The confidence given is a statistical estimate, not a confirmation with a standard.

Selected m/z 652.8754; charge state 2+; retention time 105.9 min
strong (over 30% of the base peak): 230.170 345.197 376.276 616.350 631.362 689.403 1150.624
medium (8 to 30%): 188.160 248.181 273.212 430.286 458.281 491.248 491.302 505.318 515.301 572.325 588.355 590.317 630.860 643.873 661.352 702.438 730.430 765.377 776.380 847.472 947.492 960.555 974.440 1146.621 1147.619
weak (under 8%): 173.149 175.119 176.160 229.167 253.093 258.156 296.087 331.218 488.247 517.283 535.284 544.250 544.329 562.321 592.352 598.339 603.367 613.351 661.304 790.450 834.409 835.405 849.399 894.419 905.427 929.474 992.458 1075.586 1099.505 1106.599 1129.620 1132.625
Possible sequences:
#1 (tmt)-DLGTPSEK(tmt) 99%
Chemical formula: C51[13C]8H99N11[15N]2O19
Calculated monoisotopic mass: 1303.7389 Da
Bonds covered: 7 of 7
Protein match: Cyclin-dependent kinase 11B (CDK11B, P21127)
Position in protein: 653-660
Organism: Homo sapiens
Neutral mass: 1303.736 Da
Fragment assignments: 376.276: y1 +K(tmt); 505.318: y2 +E; 592.352: y3 +S; 689.403: y4 +P; 790.450: y5 +T; 847.472: y6 +G; 960.555: y7 +L; 345.197: b1 +(tmt)-D; 458.281: b2 +L; 515.301: b3 +G; 616.350: b4 +T; 929.474: b7 +PSE; 598.339: b4-18; 430.286: a2; 588.355: a4; 643.873: prec-18^2; 230.170: tag ion

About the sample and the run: The sample material stems from Homo sapiens. The sample: material: lung tissue; clinical group: never-smoker lung adenocarcinoma without EGFR or ALK alteration; extract: tryptic peptides, high-pH reversed-phase fraction, global proteome; fraction: 8. Proteolysis was carried out with trypsin. The measurements used Q Exactive as the mass spectrometer and HCD for fragmentation.